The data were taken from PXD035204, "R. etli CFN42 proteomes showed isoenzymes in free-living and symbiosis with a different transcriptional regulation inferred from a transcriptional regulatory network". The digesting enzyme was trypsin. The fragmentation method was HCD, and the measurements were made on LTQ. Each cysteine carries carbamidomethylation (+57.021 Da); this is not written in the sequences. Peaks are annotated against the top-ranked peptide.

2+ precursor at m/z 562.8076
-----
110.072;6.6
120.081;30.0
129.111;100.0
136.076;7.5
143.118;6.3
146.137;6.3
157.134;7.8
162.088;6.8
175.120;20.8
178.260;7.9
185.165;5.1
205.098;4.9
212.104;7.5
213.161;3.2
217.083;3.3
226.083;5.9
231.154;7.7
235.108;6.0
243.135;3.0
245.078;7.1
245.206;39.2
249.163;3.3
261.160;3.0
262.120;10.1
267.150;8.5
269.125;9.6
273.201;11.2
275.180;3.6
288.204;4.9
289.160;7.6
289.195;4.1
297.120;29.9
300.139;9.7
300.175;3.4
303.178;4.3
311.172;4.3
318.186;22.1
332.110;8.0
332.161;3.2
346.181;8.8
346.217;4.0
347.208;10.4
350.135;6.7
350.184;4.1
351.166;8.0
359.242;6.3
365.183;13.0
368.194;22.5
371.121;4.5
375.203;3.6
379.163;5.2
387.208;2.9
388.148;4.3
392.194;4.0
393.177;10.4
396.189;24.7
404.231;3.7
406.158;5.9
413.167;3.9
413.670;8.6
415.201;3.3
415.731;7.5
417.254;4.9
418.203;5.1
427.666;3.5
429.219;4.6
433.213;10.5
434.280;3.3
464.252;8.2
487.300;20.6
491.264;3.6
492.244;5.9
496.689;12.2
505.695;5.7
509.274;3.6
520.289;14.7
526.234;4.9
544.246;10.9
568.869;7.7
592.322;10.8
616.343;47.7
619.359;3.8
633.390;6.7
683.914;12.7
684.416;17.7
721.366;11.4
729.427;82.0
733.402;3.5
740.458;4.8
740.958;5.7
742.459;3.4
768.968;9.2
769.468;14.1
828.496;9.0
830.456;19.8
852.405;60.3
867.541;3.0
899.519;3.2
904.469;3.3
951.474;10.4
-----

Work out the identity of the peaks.
y1 at 175.120; b2 at 226.083; a3 at 269.125; y2 at 288.204; b3 at 297.120; y3 at 359.242; a4 at 368.194; b4-NH3 at 379.163; b4 at 396.189; y4 at 487.300; b5-H2O at 491.264; b5-NH3 at 492.244; b5 at 509.274; y5 at 616.343; y6 at 729.427; y7 at 828.496

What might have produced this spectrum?
[-17.0265]-QNAVLEQALR
Confidence: almost certain

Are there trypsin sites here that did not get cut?
No missed sites.